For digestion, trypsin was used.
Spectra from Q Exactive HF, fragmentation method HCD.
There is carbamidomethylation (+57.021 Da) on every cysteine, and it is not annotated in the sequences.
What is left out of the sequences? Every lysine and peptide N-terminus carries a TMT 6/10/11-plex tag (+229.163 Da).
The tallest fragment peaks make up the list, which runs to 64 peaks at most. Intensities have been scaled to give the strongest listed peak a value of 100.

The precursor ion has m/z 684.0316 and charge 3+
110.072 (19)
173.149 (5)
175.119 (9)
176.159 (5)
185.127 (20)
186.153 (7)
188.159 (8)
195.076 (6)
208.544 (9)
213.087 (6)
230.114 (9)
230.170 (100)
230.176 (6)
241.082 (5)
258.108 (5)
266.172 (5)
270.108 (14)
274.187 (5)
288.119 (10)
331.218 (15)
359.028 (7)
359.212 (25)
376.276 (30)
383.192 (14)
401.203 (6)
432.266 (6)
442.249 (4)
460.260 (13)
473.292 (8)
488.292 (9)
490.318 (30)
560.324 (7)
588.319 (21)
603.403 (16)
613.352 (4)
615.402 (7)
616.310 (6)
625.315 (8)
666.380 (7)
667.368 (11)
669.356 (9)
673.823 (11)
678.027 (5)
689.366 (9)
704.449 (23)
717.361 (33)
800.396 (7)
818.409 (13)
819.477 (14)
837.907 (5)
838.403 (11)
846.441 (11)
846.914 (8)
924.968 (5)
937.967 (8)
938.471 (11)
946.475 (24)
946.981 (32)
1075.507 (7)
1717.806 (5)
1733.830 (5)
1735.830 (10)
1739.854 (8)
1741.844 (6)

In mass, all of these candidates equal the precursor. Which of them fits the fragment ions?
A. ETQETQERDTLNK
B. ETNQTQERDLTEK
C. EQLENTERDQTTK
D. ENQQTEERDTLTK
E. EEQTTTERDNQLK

(A)
Matches (b and y ions) = 18 for A, 6 for B, 4 for C, 4 for D and 8 for E.

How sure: 0.99
Peaks accounted for: {"whole tag": 230.170, "b4": 717.361, "y2": 490.318, "y1": 376.276, "b1": 359.212, "b6": 946.475, "y4": 704.449, "b3": 588.319, "y3": 603.403, "a1": 331.218, "y5": 819.477, "b2": 460.260, "b5": 818.409, "b9^2+": 673.823, "y9^2+": 667.368, "y12^2+": 846.441, "int. TQ": 230.114, "y6^2+": 488.292, "a4": 689.366, "y2-NH3": 473.292, "b5-H2O": 800.396, "b7": 1075.507, "a3": 560.324, "a2": 432.266, "b8^2+": 616.310, "b12^2+": 837.907, "p-H2O^3+": 678.027, "int. QE": 258.108, "b2-H2O": 442.249}